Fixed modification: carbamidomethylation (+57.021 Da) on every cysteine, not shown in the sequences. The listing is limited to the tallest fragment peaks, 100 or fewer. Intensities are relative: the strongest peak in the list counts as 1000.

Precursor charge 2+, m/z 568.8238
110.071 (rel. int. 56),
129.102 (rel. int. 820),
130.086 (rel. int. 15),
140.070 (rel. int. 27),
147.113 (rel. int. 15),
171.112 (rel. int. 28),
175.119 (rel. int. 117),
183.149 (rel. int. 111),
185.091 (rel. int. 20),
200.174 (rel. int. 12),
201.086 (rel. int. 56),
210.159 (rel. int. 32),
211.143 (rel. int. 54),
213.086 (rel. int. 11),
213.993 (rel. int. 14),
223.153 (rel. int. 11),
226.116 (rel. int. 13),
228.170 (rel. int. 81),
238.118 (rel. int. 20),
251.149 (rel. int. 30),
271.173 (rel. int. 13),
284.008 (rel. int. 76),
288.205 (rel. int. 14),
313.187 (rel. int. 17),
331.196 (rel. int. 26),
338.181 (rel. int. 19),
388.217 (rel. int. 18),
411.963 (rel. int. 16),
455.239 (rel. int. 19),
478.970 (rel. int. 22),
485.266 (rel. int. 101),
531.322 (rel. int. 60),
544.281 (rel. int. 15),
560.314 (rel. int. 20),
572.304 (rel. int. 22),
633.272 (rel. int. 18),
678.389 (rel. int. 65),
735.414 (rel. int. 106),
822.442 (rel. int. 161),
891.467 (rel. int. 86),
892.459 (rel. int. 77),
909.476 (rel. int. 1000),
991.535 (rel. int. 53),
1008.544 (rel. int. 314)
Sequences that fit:
  KVSSGFSGVIR | 99%
Monoisotopic mass: 1135.6350 Da; Matched intensity: 59%; Backbone bonds with an ion: 8 of 10; Source protein: Serine/threonine-protein kinase pim-1 (PIM1, P11309); Protein's organism: Homo sapiens; Precursor neutral mass: 1135.633 Da; Order not fixed by the main ion series: S7-V9
Fragment annotation: y1 at 175.119; y2 at 288.205; y5 at 531.322; y6 at 678.389; y7 at 735.414; y8 at 822.442; y9 at 909.476; y9++ at 455.239; y10 at 1008.544; b2 at 228.170; y2-NH3 at 271.173; y9-H2O at 891.467; y9-NH3 at 892.459; y10-NH3 at 991.535; b2-H2O at 210.159; b2-NH3 at 211.143; b7-H2O++ at 338.181; a2 at 200.174; precursor-NH3++ at 560.314

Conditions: Material from Homo sapiens was analysed. Proteins were cut into peptides with trypsin. The method of fragmentation was HCD.